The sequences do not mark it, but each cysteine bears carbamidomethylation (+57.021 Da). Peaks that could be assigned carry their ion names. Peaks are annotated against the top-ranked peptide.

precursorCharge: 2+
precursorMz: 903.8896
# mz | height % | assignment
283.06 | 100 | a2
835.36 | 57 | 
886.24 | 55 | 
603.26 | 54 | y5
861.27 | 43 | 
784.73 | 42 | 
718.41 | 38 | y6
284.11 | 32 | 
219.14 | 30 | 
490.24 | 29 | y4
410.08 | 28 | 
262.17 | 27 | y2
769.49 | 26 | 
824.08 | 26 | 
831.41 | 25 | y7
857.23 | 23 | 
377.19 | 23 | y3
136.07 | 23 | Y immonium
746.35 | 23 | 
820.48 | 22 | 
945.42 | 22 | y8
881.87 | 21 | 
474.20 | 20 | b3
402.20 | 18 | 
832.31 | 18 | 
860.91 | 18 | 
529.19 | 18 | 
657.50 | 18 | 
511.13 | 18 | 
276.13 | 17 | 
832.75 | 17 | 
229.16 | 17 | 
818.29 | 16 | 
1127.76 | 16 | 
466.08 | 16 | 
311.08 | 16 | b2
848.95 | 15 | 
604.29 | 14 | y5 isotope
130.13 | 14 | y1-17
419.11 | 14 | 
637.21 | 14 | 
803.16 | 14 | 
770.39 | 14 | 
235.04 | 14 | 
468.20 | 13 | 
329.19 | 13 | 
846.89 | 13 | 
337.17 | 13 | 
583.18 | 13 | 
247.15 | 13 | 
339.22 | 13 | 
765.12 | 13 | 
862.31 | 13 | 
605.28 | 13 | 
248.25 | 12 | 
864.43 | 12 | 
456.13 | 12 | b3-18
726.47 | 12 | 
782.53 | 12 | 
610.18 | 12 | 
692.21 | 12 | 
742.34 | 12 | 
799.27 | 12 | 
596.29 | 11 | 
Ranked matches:
  M(+15.99)YYDSDANLDILN(+0.98)DK (prob. 98%)
Modified residues: oxidation on M1 and deamidation on N13 | Mass error: -1.1 ppm | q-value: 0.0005 | Order taken from the database: M1-Y2, D4-A7, D14-K15

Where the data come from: The biological material was derived from Trichodesmium erythraeum IMS101. The protease used was trypsin. Data were collected on Orbitrap Fusion. Fragment m/z values are accurate only to about 0.5.